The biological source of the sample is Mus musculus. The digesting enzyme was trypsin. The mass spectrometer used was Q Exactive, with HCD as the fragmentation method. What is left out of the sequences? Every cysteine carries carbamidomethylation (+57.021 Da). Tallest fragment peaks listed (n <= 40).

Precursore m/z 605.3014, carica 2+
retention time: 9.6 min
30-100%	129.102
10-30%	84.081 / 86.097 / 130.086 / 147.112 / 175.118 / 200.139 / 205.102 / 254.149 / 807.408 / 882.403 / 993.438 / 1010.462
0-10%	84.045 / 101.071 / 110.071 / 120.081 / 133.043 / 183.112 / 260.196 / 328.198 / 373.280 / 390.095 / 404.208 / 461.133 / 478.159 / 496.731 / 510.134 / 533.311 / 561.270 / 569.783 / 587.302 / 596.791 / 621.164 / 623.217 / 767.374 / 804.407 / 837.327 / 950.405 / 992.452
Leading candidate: AKQDM(diox)ACLLK - probable
Modifications: dioxidation on M5 | Molecular formula: C49H88N14O17S2 | Monoisotopic mass: 1208.5893 Da | Mass error: -0.9 ppm | Explained intensity: 77%
Peak labels: y1-H2O (129.102); imm K-NH3 (84.081); imm L/I (86.097); y8 (1010.462); y1 (147.112); b2 (200.139); y1-NH3 (130.086); y7 (882.403); y8-NH3 (993.438); y2 (260.196); y9^2+ (569.783); imm C(cam) (133.043); imm Q-NH3 (84.045); b3 (328.198); y6 (767.374); b2-NH3 (183.112); y8-H2O (992.452); internal-QDM(diox)A (478.159); imm Q (101.071); y4 (533.311); y3 (373.280); b8 (950.405); internal-DM(diox)AC (510.134); parent-NH3^2+ (596.791); y8-H2O^2+ (496.731); y9-NH3^2+ (561.270); b7 (837.327)